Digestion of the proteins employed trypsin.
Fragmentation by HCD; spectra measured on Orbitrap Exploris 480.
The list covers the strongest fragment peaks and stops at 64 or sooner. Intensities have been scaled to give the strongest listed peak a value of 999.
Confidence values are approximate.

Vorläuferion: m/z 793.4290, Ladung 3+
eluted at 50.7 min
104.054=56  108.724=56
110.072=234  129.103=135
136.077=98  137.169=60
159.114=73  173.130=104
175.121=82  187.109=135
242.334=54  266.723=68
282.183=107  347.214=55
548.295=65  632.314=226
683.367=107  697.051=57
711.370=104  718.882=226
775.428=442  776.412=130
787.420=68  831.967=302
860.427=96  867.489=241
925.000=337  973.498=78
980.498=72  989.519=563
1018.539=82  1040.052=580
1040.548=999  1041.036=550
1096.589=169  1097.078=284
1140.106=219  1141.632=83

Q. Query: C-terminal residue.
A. Arginine, R.

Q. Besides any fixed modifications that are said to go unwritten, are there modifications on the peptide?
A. The answer is no.

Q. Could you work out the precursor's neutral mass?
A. 2377.265 Da, found by subtracting 1.00728 from the m/z and multiplying the difference by 3.

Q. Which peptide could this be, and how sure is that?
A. VSITEDAIIAAAELSDRYITAR
Probability correct: 99%
Not ruled out: none in contention

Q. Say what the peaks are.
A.
136.08	imm. Y
159.11	a2
175.12	y1
187.11	b2
282.18	b3-H2O
683.37	y12²⁺
718.88	y13²⁺
775.43	y14²⁺
787.42	prec-H2O³⁺
831.97	y15²⁺
867.49	y16²⁺
925.00	y17²⁺
989.52	y18²⁺
1040.05	y19²⁺
1040.55	y19²⁺ M+1
1096.59	y20²⁺
1140.11	y21²⁺

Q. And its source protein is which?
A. Clp protease ClpC (C3Y92_06035, A0A4P6HI48, Solidesulfovibrio carbinolicus), residues 469 to 490.

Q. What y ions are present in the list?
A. y1, y12, y13, y14, y15, y16, y17, y18, y19, y20 and y21.

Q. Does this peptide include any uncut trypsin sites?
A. 1 found, after R17.

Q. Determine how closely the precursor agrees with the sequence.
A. Taking 793.4236 as the calculated m/z, the error equals +6.8 ppm.